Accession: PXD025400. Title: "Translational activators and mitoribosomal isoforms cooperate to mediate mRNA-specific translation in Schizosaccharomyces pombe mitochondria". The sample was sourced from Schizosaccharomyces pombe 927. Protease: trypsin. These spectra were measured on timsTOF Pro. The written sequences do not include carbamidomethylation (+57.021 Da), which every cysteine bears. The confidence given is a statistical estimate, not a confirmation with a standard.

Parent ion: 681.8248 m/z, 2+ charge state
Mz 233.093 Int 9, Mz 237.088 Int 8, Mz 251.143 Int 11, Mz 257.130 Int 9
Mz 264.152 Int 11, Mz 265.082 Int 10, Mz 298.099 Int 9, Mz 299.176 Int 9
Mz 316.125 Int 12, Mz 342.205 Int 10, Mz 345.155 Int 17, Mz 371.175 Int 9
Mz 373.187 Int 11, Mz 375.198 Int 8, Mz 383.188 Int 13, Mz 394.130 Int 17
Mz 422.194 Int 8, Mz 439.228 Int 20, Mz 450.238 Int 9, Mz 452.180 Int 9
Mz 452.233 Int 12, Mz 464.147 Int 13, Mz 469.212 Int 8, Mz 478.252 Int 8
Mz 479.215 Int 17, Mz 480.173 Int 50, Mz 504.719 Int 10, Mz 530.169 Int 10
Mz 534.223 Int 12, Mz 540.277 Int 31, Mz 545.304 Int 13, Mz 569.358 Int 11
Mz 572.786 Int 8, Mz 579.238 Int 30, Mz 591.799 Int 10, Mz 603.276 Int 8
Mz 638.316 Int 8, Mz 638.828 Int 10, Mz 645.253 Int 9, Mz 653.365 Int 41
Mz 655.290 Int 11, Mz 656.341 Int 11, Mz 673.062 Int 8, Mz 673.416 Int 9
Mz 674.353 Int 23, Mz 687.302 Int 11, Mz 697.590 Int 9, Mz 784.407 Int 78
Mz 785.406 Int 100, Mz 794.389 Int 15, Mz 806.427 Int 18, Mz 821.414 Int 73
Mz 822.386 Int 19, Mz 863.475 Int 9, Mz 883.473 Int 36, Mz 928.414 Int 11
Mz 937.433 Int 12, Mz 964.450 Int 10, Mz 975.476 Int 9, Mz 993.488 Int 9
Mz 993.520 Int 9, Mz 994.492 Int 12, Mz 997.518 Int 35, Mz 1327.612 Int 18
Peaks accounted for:
439.228	y3
540.277	y4
653.365	y5
784.407	y6
883.473	y7
997.518	y8
480.173	b4
579.238	b5
452.180	a4
Proposed peptide: DSYNVMLTTYR
Estimated confidence: 99%
Chemical formula: C59H91N15O20S
Monoisotopic mass: 1361.6286 Da
Precursor mass error: +4.8 ppm
Matched intensity: 30%
Backbone bonds with an ion: 6 of 10
From protein: ATP-dependent helicase fft3 (fft3, O42861)
Position in protein: 485-495
Organism: Schizosaccharomyces pombe
Order not fixed by the main ion series: D1-Y3, T9-R11